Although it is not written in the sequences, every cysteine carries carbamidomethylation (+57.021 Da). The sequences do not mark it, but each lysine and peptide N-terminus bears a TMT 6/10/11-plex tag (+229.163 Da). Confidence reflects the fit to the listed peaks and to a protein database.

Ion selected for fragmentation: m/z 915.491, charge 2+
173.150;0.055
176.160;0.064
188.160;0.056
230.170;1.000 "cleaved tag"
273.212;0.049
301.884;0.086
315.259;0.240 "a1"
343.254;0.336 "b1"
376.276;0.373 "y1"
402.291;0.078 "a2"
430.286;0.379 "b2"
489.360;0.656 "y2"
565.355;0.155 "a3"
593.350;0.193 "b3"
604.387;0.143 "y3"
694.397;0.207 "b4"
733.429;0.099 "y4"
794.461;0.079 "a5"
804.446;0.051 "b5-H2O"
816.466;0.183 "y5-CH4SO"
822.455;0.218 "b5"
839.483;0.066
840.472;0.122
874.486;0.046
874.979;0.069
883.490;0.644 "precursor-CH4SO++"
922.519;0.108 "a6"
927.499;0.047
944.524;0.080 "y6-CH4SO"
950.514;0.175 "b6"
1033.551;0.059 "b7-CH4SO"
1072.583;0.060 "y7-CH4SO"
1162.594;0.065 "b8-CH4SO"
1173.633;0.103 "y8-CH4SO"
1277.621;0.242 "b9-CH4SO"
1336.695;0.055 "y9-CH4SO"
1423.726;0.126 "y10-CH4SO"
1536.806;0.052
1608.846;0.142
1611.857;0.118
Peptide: LSYTQQM[+15.9949]EDLK [high, 99%]
Modifications: oxidation on M7 | Share of listed intensity explained: 86% | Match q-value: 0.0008

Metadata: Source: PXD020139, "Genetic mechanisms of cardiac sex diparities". Species sampled: Mus musculus. Hearts lysed with or without subcellular fractionation, reduced (TCEP), alkylated (CAM), methanol/chloroform precipitated, trypsin digested, TMT 10-plex labelled (adult) or label-free (e9.5), StageTip or high-pH reversed-phase fractionated into 10 fractions, LC-MS/MS on Q Exactive HF. Sample conditions: material: heart; mixed conditions: sexes and strains or genotypes in one TMT set; fraction: 3. The sample was digested using trypsin. The mass spectrometer used was Q Exactive HF, with HCD as the fragmentation method.